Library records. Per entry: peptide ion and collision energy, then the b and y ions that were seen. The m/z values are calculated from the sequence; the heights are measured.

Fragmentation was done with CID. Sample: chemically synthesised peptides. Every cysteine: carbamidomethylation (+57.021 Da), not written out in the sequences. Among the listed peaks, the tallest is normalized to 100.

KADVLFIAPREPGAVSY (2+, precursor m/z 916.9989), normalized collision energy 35
Peak: 315.166, Intensity: 4 "b3" / Peak: 368.182, Intensity: 1 "y3" / Peak: 414.235, Intensity: 3 "b4"
Peak: 527.319, Intensity: 11 "b5" / Peak: 593.293, Intensity: 9 "y6" / Peak: 674.387, Intensity: 18 "b6"
Peak: 697.893, Intensity: 1 "b13 2+" / Peak: 733.412, Intensity: 14 "b14 2+" / Peak: 759.919, Intensity: 7 "y14 2+"
Peak: 782.946, Intensity: 44 "b15 2+" / Peak: 787.471, Intensity: 47 "b7" / Peak: 817.433, Intensity: 6 "y15 2+"
Peak: 826.462, Intensity: 17 "b16 2+" / Peak: 852.951, Intensity: 1 "y16 2+" / Peak: 858.508, Intensity: 55 "b8"
Peak: 878.437, Intensity: 4 "y8" / Peak: 955.561, Intensity: 2 "b9" / Peak: 975.489, Intensity: 100 "y9"
Peak: 1046.526, Intensity: 95 "y10" / Peak: 1111.662, Intensity: 3 "b10" / Peak: 1159.611, Intensity: 44 "y11"
Peak: 1240.705, Intensity: 20 "b11" / Peak: 1306.679, Intensity: 41 "y12" / Peak: 1419.763, Intensity: 18 "y13"
Peak: 1465.816, Intensity: 2 "b14" / Peak: 1518.832, Intensity: 6 "y14" / Peak: 1564.885, Intensity: 1 "b15"
Peak: 1633.858, Intensity: 3 "y15" / Peak: 1704.896, Intensity: 2 "y16"

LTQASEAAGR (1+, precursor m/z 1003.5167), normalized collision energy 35
Peak: 303.178, Intensity: 2 "y3" / Peak: 343.198, Intensity: 9 "b3" / Peak: 374.215, Intensity: 100 "y4"
Peak: 414.235, Intensity: 12 "b4" / Peak: 501.267, Intensity: 2 "b5" / Peak: 503.257, Intensity: 5 "y5"
Peak: 590.289, Intensity: 33 "y6" / Peak: 630.309, Intensity: 17 "b6" / Peak: 661.326, Intensity: 42 "y7"
Peak: 701.346, Intensity: 18 "b7" / Peak: 772.384, Intensity: 67 "b8" / Peak: 789.385, Intensity: 23 "y8"
Peak: 829.405, Intensity: 18 "b9" / Peak: 890.433, Intensity: 20 "y9"

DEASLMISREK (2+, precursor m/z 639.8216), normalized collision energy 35
Peak: 245.077, Intensity: 23 "b2" / Peak: 276.155, Intensity: 6 "y2" / Peak: 316.114, Intensity: 22 "b3"
Peak: 316.690, Intensity: 4 "y5 2+" / Peak: 382.210, Intensity: 5 "y6 2+" / Peak: 403.146, Intensity: 12 "b4"
Peak: 432.257, Intensity: 14 "y3" / Peak: 438.752, Intensity: 9 "y7 2+" / Peak: 482.268, Intensity: 19 "y8 2+"
Peak: 502.247, Intensity: 6 "b9 2+" / Peak: 516.230, Intensity: 11 "b5" / Peak: 517.787, Intensity: 77 "y9 2+"
Peak: 519.289, Intensity: 73 "y4" / Peak: 566.769, Intensity: 3 "b10 2+" / Peak: 582.308, Intensity: 70 "y10 2+"
Peak: 632.373, Intensity: 61 "y5" / Peak: 647.271, Intensity: 4 "b6" / Peak: 760.355, Intensity: 5 "b7"
Peak: 763.413, Intensity: 100 "y6" / Peak: 847.387, Intensity: 2 "b8" / Peak: 876.497, Intensity: 37 "y7"
Peak: 963.529, Intensity: 30 "y8" / Peak: 1003.488, Intensity: 15 "b9" / Peak: 1034.566, Intensity: 14 "y9"
Peak: 1132.530, Intensity: 18 "b10"

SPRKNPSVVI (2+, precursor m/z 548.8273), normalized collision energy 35
Peak: 185.092, Intensity: 2 "b2" / Peak: 231.170, Intensity: 5 "y2" / Peak: 341.193, Intensity: 3 "b3"
Peak: 384.212, Intensity: 6 "b7 2+" / Peak: 433.746, Intensity: 75 "b8 2+" / Peak: 456.785, Intensity: 2 "y8 2+"
Peak: 469.288, Intensity: 43 "b4" / Peak: 483.280, Intensity: 100 "b9 2+" / Peak: 514.324, Intensity: 5 "y5"
Peak: 583.331, Intensity: 15 "b5" / Peak: 680.384, Intensity: 2 "b6" / Peak: 767.416, Intensity: 3 "b7"
Peak: 866.484, Intensity: 15 "b8"

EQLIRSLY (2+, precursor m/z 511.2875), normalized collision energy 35
Peak: 182.081, Intensity: 100 "y1" / Peak: 258.108, Intensity: 7 "b2" / Peak: 295.165, Intensity: 9 "y2"
Peak: 364.208, Intensity: 5 "b6 2+" / Peak: 371.193, Intensity: 7 "b3" / Peak: 382.197, Intensity: 11 "y3"
Peak: 382.737, Intensity: 9 "y6 2+" / Peak: 420.751, Intensity: 54 "b7 2+" / Peak: 446.766, Intensity: 4 "y7 2+"
Peak: 484.277, Intensity: 9 "b4" / Peak: 538.298, Intensity: 100 "y4" / Peak: 640.378, Intensity: 2 "b5"
Peak: 651.382, Intensity: 28 "y5" / Peak: 727.410, Intensity: 12 "b6" / Peak: 764.466, Intensity: 30 "y6"
Peak: 840.494, Intensity: 40 "b7"

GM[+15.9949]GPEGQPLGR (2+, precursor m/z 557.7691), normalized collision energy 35
Peak: 175.119, Intensity: 1 "y1" / Peak: 205.064, Intensity: 5 "b2" / Peak: 232.140, Intensity: 14 "y2"
Peak: 262.086, Intensity: 3 "b3" / Peak: 345.224, Intensity: 2 "y3" / Peak: 427.230, Intensity: 8 "y8 2+"
Peak: 442.277, Intensity: 100 "y4" / Peak: 455.741, Intensity: 48 "y9 2+" / Peak: 488.181, Intensity: 5 "b5"
Peak: 529.258, Intensity: 4 "y10 2+" / Peak: 545.202, Intensity: 2 "b6" / Peak: 570.336, Intensity: 7 "y5"
Peak: 627.357, Intensity: 22 "y6" / Peak: 673.261, Intensity: 15 "b7" / Peak: 756.400, Intensity: 2 "y7"
Peak: 853.453, Intensity: 9 "y8" / Peak: 883.398, Intensity: 8 "b9" / Peak: 910.474, Intensity: 30 "y9"
Peak: 940.419, Intensity: 2 "b10"

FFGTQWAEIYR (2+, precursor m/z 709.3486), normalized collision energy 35
Peak: 295.144, Intensity: 17 "b2" / Peak: 338.182, Intensity: 23 "y2" / Peak: 352.166, Intensity: 6 "b3"
Peak: 451.266, Intensity: 23 "y3" / Peak: 453.213, Intensity: 9 "b4" / Peak: 483.246, Intensity: 2 "y7 2+"
Peak: 562.280, Intensity: 6 "y9 2+" / Peak: 580.309, Intensity: 36 "y4" / Peak: 581.272, Intensity: 25 "b5"
Peak: 635.814, Intensity: 19 "y10 2+" / Peak: 651.346, Intensity: 53 "y5" / Peak: 767.351, Intensity: 15 "b6"
Peak: 837.425, Intensity: 83 "y6" / Peak: 838.388, Intensity: 32 "b7" / Peak: 965.484, Intensity: 45 "y7"
Peak: 967.431, Intensity: 11 "b8" / Peak: 1066.532, Intensity: 14 "y8" / Peak: 1080.515, Intensity: 17 "b9"
Peak: 1123.553, Intensity: 100 "y9" / Peak: 1243.578, Intensity: 8 "b10" / Peak: 1270.621, Intensity: 2 "y10"

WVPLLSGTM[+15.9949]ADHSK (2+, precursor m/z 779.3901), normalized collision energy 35
Peak: 286.155, Intensity: 2 "b2" / Peak: 371.204, Intensity: 2 "y3" / Peak: 531.748, Intensity: 3 "y10 2+"
Peak: 609.376, Intensity: 4 "b5" / Peak: 636.816, Intensity: 100 "y12 2+" / Peak: 686.350, Intensity: 2 "y13 2+"
Peak: 696.408, Intensity: 2 "b6" / Peak: 704.303, Intensity: 2 "y6" / Peak: 706.337, Intensity: 1 "b13 2+"
Peak: 854.477, Intensity: 1 "b8" / Peak: 862.372, Intensity: 4 "y8" / Peak: 949.404, Intensity: 9 "y9"
Peak: 1062.488, Intensity: 4 "y10" / Peak: 1272.625, Intensity: 11 "y12" / Peak: 1324.635, Intensity: 1 "b12"

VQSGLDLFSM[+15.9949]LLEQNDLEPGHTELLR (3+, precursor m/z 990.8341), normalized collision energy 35
Peak: 461.759, Intensity: 23 "y8 2+" / Peak: 485.272, Intensity: 5 "b5" / Peak: 582.822, Intensity: 9 "y10 2+"
Peak: 600.299, Intensity: 9 "b6" / Peak: 631.377, Intensity: 9 "y5" / Peak: 697.357, Intensity: 9 "y12 2+"
Peak: 713.383, Intensity: 9 "b7" / Peak: 761.386, Intensity: 14 "y13 2+" / Peak: 825.458, Intensity: 23 "y7"
Peak: 860.451, Intensity: 14 "b8" / Peak: 882.450, Intensity: 23 "y15 2+" / Peak: 922.510, Intensity: 73 "y8"
Peak: 938.992, Intensity: 9 "y16 2+" / Peak: 947.483, Intensity: 9 "b9" / Peak: 1012.510, Intensity: 18 "y17 2+"
Peak: 1051.553, Intensity: 14 "y9" / Peak: 1056.026, Intensity: 77 "y18 2+" / Peak: 1094.519, Intensity: 5 "b10"
Peak: 1129.560, Intensity: 91 "y19 2+" / Peak: 1164.637, Intensity: 9 "y10" / Peak: 1186.102, Intensity: 14 "y20 2+"
Peak: 1207.603, Intensity: 9 "b11" / Peak: 1243.615, Intensity: 100 "y21 2+" / Peak: 1300.157, Intensity: 5 "y22 2+"
Peak: 1320.687, Intensity: 14 "b12" / Peak: 1328.668, Intensity: 59 "y23 2+" / Peak: 1449.729, Intensity: 5 "b13"

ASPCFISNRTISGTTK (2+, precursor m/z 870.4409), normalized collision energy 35
Peak: 349.208, Intensity: 1 "y3" / Peak: 406.230, Intensity: 3 "y4" / Peak: 416.160, Intensity: 1 "b4"
Peak: 493.262, Intensity: 9 "y5" / Peak: 563.228, Intensity: 3 "b5" / Peak: 567.772, Intensity: 1 "b10 2+"
Peak: 589.330, Intensity: 2 "y11 2+" / Peak: 606.346, Intensity: 2 "y6" / Peak: 624.314, Intensity: 3 "b11 2+"
Peak: 662.865, Intensity: 4 "y12 2+" / Peak: 667.830, Intensity: 2 "b12 2+" / Peak: 676.312, Intensity: 4 "b6"
Peak: 696.340, Intensity: 3 "b13 2+" / Peak: 707.393, Intensity: 9 "y7" / Peak: 742.880, Intensity: 4 "y13 2+"
Peak: 746.864, Intensity: 2 "b14 2+" / Peak: 763.344, Intensity: 2 "b7" / Peak: 791.406, Intensity: 100 "y14 2+"
Peak: 797.388, Intensity: 3 "b15 2+" / Peak: 834.922, Intensity: 10 "y15 2+" / Peak: 863.495, Intensity: 3 "y8"
Peak: 977.537, Intensity: 4 "y9" / Peak: 1033.488, Intensity: 9 "b9" / Peak: 1064.569, Intensity: 19 "y10"
Peak: 1134.536, Intensity: 3 "b10" / Peak: 1177.654, Intensity: 7 "y11" / Peak: 1247.620, Intensity: 16 "b11"
Peak: 1324.722, Intensity: 5 "y12" / Peak: 1334.652, Intensity: 8 "b12" / Peak: 1391.674, Intensity: 3 "b13"
Peak: 1484.753, Intensity: 2 "y13" / Peak: 1492.721, Intensity: 5 "b14" / Peak: 1581.805, Intensity: 2 "y14"
Peak: 1593.769, Intensity: 5 "b15"

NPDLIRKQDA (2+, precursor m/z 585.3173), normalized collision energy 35
Peak: 212.103, Intensity: 8 "b2" / Peak: 309.172, Intensity: 11 "y5 2+" / Peak: 327.130, Intensity: 14 "b3"
Peak: 333.140, Intensity: 6 "y3" / Peak: 419.251, Intensity: 6 "b7 2+" / Peak: 422.256, Intensity: 31 "y7 2+"
Peak: 440.214, Intensity: 17 "b4" / Peak: 461.235, Intensity: 17 "y4" / Peak: 479.769, Intensity: 75 "y8 2+"
Peak: 483.280, Intensity: 64 "b8 2+" / Peak: 528.296, Intensity: 100 "y9 2+" / Peak: 540.793, Intensity: 89 "b9 2+"
Peak: 553.298, Intensity: 42 "b5" / Peak: 617.337, Intensity: 33 "y5" / Peak: 709.399, Intensity: 25 "b6"
Peak: 730.421, Intensity: 72 "y6" / Peak: 837.494, Intensity: 33 "b7" / Peak: 843.505, Intensity: 47 "y7"
Peak: 958.532, Intensity: 17 "y8"